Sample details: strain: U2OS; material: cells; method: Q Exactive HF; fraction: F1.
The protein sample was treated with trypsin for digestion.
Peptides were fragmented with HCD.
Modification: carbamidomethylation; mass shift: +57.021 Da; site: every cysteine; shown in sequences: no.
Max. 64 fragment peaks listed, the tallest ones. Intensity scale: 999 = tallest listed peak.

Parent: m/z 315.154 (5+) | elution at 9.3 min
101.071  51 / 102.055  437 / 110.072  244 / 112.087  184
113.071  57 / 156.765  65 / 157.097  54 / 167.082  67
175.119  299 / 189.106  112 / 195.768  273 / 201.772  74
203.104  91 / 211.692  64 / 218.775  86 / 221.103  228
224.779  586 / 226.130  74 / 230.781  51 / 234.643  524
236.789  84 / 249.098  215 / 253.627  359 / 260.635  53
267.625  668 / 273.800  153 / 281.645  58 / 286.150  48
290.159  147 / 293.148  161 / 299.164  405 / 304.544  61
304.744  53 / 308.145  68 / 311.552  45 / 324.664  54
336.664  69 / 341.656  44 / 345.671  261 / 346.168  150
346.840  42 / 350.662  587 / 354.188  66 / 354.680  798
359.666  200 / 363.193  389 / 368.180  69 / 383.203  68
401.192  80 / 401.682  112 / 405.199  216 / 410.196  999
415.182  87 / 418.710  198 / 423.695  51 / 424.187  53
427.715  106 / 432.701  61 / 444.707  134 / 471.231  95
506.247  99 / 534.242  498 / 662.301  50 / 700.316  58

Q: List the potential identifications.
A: (pyro)-QHREPSEQEHRR, near certain, 99%

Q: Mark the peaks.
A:
101.071 → Q immonium
102.055 → E immonium
110.072 → H immonium
112.087 → R-NH3 immonium
156.765 → y3+++
175.119 → y1
203.104 → b3++
221.103 → a2
226.130 → y3-NH3++
234.643 → y3++
249.098 → b2
267.625 → b4++
286.150 → int(RE)
290.159 → y4-H2O++
299.164 → y4++
311.552 → precursor-H2O^5
346.840 → y8+++
350.662 → b6-H2O++
354.188 → y5-H2O++
354.680 → y5-NH3++
359.666 → b6++
363.193 → y5++
383.203 → int(REP)
405.199 → b3
415.182 → b7-H2O++
418.710 → y6-H2O++
424.187 → b7++
427.715 → y6++
471.231 → y7++
506.247 → a4
534.242 → b4
700.316 → b6-H2O